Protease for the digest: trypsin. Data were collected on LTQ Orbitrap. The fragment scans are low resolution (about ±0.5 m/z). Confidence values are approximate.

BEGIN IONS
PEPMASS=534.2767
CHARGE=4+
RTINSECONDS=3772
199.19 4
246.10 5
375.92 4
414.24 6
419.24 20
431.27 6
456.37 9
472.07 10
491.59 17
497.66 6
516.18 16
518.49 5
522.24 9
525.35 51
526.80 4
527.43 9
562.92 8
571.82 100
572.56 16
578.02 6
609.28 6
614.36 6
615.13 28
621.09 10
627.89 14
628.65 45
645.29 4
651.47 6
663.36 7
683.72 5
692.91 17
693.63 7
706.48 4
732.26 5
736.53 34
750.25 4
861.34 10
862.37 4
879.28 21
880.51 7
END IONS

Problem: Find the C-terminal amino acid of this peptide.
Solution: Lysine, written K.

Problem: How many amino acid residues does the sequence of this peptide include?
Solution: Peptide length = 17 residues.

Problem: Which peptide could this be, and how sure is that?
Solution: C[Carbamidomethyl]LELFSELAEDK[Label:13C(6)]ENYK[Label:13C(6)]K[Label:13C(6)] [0.99]

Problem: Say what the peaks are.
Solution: 571.82 [y9++] | 628.65 [y10++] | 736.53 [y12++] | 879.28 [b7] | 419.24 [y10+++] | 692.91 [y11++] | 491.59 [y12+++] | 516.18 [b4] | 861.34 [b7-H2O] | 472.07 [y7++] | 621.09 [y15+++] | 527.43 [y8-H2O++] | 562.92 [y9-H2O++] | 663.36 [b5] | 414.24 [y6++] | 246.10 [a2] | 732.26 [b6-H2O] | 862.37 [b7-H2O isotope] | 750.25 [b6]

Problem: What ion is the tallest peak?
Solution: The ion y9++ accounts for m/z 571.82: the last 9 residues (AEDKENYKK), charge 2+.

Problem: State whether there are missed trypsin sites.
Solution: It has none.

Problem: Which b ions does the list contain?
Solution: b4, b5, b6 and b7.